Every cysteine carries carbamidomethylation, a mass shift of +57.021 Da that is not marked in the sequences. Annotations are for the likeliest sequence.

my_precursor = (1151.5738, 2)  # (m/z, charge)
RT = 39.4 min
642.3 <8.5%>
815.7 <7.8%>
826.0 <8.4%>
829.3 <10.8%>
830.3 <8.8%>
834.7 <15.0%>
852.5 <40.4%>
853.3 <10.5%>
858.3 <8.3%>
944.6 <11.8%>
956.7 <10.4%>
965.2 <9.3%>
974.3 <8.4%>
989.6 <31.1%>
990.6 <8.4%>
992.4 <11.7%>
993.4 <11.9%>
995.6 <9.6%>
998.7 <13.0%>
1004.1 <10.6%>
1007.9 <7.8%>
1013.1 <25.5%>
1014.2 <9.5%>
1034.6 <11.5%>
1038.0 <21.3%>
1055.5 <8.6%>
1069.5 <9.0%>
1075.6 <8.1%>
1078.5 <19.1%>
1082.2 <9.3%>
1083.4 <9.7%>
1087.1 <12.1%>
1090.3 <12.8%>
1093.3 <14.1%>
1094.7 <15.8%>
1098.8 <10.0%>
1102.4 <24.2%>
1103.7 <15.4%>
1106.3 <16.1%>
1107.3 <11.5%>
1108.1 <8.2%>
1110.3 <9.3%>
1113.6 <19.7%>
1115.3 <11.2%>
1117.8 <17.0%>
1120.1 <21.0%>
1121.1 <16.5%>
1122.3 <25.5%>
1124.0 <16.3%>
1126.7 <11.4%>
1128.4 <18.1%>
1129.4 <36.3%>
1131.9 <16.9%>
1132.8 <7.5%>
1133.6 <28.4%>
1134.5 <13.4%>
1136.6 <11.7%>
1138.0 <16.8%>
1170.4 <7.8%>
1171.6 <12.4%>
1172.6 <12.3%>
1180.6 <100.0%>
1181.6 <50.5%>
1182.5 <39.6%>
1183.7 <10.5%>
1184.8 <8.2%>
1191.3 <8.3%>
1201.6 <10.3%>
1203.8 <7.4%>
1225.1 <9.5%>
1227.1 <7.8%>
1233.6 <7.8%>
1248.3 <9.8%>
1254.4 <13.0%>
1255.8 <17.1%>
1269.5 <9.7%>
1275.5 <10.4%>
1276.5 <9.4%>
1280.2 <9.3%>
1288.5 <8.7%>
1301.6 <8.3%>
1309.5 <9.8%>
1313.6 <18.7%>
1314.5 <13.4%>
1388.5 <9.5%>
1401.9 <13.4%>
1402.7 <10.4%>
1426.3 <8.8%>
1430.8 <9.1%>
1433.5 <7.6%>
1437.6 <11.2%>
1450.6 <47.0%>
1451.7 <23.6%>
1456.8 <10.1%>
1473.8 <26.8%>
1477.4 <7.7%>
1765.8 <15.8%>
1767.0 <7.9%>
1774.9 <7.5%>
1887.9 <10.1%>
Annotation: 642.3 = y5, 852.5 = y7 +PL, 989.6 = y8 +H, 1201.6 = y10 +VI, 1402.7 = y13 +GGS, 1473.8 = y14 +A, 1765.8 = y16 +YE, 1038.0 = y19++ +GHD, 829.3 = b7, 1313.6 = b13, 1450.6 = b14 +H, 1774.9 = b17 +PLN, 1887.9 = b18 +L, 1083.4 = b11-H2O, 1433.5 = b14-NH3, 1102.4 = y9 or y20++, 853.3 = y7 M+1, 990.6 = y8 M+1, 1314.5 = b13 M+1, 1451.7 = b14 M+1
First choice: VQGHDYEAGGSVIHPLNLHMK - 99%
Mods: none
Molecular formula: C101H156N30O30S
Calculated monoisotopic mass: 2301.1324 Da
Explained intensity: 24%
Bond coverage: 10 of 20
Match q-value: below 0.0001
Protein: Prenylcysteine oxidase 1 (Pcyox1, Q9CQF9)
Protein positions: 80-100
Order not fixed by the main ion series: V1-Q2, G3-D5, Y6-E7, G9-S11, V12-I13, P15-L16, H19-K21

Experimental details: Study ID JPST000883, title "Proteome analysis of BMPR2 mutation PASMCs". The biological material was derived from Mus musculus. Experimental condition: material: pulmonary artery smooth muscle cells; genotype: BMPR2 mutant, PERK conditional knockout; treatment: hypoxia. Proteolytic enzyme: trypsin. The peptides were measured on Orbitrap Fusion ETD. MS2 resolution: low (0.5 m/z tolerance).